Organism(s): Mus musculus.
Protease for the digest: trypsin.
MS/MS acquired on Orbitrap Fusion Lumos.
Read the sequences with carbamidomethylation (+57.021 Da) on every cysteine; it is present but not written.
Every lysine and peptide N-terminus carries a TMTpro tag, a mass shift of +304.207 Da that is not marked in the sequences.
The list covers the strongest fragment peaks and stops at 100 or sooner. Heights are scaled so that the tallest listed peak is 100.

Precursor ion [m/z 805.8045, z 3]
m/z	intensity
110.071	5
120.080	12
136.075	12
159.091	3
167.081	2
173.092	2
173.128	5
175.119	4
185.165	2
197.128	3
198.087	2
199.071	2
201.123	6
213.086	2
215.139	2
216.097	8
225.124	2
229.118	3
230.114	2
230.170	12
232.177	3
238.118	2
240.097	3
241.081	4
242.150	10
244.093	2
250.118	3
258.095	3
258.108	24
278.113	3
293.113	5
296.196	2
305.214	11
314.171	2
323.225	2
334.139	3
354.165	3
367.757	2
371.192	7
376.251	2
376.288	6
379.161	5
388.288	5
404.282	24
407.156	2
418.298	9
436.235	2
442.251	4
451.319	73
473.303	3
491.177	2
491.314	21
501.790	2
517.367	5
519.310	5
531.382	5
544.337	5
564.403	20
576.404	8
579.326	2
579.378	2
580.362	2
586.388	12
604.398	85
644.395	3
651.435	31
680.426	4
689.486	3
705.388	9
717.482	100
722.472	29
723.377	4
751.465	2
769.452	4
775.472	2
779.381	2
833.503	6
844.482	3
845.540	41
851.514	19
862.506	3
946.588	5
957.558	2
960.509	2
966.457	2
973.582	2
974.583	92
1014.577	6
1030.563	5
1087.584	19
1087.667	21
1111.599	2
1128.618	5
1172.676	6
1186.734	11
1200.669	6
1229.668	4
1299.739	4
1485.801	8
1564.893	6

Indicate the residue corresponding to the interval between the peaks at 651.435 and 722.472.
The distance between the peaks is 71.037, which fits the residue mass of alanine (A), 71.037.

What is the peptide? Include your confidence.
VSIIQELVTNYEASLK
Probability correct: 99%
Competing matches: n/a

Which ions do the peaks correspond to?
451.319 (y1), 564.403 (y2), 651.435 (y3), 722.472 (y4), 851.514 (y5), 1014.577 (y6), 1128.618 (y7), 1229.668 (y8), 404.282 (b1), 491.314 (b2), 604.398 (b3), 717.482 (b4), 845.540 (b5), 974.583 (b6), 1087.667 (b7), 1186.734 (b8), 1564.893 (b11), 833.503 (y5-H2O), 1111.599 (y7-NH3), 473.303 (b2-H2O), 586.388 (b3-H2O), 957.558 (b6-NH3), 376.288 (a1), 576.404 (a3), 689.486 (a4), 946.588 (a6), 173.128 (SI-CO internal), 198.087 (TN-H2O internal), 201.123 (SI internal), 216.097 (TN internal), 230.114 (QE-CO internal), 240.097 (QE-H2O internal), 242.150 (IQ internal), 250.118 (NY-CO internal), 258.108 (QE internal), 278.113 (NY internal), 293.113 (YE internal), 371.192 (IQE internal), 379.161 (TNY internal), 407.156 (NYE internal), 136.075 (immonium Y), 305.214 (cleaved tag)

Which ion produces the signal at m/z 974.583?
m/z: 974.583 | Ion: b6 | Description: the first 6 residues (VSIIQE), charge 1+

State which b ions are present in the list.
b1, b2, b3, b4, b5, b6, b7, b8 and b11.